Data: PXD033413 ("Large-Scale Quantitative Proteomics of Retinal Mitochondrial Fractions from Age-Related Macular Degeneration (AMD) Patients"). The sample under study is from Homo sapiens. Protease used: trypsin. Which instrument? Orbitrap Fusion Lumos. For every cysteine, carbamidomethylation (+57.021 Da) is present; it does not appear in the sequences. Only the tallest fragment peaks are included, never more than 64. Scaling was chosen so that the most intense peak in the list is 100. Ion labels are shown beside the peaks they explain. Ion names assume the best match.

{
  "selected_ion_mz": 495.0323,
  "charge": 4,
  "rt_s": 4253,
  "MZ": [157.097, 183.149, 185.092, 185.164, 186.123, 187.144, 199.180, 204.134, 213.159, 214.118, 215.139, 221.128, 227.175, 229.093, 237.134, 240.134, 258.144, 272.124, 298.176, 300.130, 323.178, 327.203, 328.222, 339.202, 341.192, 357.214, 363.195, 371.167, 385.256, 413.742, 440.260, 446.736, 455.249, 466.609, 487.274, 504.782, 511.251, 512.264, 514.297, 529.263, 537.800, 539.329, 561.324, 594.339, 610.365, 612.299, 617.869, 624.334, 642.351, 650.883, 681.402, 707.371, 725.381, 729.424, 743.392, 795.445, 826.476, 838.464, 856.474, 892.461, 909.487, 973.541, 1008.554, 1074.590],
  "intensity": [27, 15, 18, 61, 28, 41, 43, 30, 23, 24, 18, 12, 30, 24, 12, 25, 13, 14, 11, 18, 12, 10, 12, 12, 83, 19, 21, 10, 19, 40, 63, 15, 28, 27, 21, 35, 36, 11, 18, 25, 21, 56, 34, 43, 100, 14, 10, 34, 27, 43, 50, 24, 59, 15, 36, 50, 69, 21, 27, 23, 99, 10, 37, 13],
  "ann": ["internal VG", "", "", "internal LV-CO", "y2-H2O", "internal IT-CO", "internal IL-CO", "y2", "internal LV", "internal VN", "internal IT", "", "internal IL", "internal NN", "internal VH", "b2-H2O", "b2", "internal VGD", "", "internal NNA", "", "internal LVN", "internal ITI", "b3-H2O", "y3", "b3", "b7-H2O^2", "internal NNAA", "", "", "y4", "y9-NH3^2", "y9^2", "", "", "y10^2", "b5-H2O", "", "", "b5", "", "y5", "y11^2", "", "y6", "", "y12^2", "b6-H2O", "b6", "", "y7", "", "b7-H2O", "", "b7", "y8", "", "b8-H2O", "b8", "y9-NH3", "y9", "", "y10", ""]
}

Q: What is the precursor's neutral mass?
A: 1976.100 Da, where the mass equals 4 times (m/z − 1.00728).

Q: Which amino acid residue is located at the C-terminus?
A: K (lysine).

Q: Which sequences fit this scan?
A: EKVGDITILVNNAAVVHGK (high, 99%)

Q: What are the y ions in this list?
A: y2, y3, y4, y5, y6, y7, y8, y9, y10, y11 and y12.